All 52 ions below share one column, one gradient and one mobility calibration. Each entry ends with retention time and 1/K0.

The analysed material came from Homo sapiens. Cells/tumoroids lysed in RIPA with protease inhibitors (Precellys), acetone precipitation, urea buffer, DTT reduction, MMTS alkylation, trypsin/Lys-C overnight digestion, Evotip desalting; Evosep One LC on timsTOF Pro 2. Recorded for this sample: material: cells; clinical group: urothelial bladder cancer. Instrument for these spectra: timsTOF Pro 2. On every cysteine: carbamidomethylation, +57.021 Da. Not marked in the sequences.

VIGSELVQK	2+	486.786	14.7	0.790
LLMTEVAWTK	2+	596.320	30.6	0.863
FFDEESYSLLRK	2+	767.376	26.1	1.024
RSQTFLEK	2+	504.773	7.5	0.831
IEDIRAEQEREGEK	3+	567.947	6.1	0.789
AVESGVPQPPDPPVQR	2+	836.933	18.4	1.030
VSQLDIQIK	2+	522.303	22.1	0.837
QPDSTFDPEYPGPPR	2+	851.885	21.3	1.025
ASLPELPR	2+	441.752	21.3	0.757
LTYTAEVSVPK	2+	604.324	20.2	0.918
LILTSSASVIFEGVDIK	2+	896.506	39.8	1.187
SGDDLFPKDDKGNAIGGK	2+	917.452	13.1	1.066
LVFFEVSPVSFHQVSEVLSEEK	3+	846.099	41.5	0.934
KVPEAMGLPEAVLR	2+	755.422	28.1	0.993
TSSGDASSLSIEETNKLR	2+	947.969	16.7	1.135
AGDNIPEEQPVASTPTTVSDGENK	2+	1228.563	17.0	1.226
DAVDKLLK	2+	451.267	15.6	0.783
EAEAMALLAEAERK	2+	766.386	29.4	1.046
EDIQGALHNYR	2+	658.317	15.1	0.932
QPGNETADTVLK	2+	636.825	10.9	0.906
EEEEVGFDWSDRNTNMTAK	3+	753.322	22.8	0.876
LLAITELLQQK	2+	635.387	38.1	0.942
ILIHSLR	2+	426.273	13.1	0.789
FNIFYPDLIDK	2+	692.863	33.7	0.952
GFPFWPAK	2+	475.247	35.0	0.766
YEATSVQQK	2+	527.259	4.9	0.807
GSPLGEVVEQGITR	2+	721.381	27.8	0.964
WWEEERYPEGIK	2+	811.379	22.4	1.027
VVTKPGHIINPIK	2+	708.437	11.0	0.945
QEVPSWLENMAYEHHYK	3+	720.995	29.0	0.950
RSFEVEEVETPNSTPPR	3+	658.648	17.1	0.885
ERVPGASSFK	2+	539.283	14.0	0.833
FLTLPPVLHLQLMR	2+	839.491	40.6	1.100
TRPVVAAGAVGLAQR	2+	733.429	15.6	0.976
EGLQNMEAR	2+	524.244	9.7	0.844
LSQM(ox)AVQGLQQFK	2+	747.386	22.0	0.974
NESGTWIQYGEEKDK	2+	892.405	17.0	1.079
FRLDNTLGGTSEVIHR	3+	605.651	22.0	0.887
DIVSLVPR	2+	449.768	28.1	0.768
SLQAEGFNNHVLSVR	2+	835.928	21.6	1.077
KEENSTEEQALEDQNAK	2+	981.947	7.0	1.077
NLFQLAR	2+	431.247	26.5	0.757
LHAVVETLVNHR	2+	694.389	15.5	0.964
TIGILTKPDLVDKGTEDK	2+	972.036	21.0	1.135
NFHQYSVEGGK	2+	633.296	7.7	0.892
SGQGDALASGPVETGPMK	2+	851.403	17.7	1.027
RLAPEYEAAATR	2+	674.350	9.1	0.938
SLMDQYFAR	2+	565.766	28.2	0.844
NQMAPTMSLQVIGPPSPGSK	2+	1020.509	30.6	1.160
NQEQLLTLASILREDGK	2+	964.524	36.0	1.162
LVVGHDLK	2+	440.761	8.5	0.782
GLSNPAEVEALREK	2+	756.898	17.3	1.033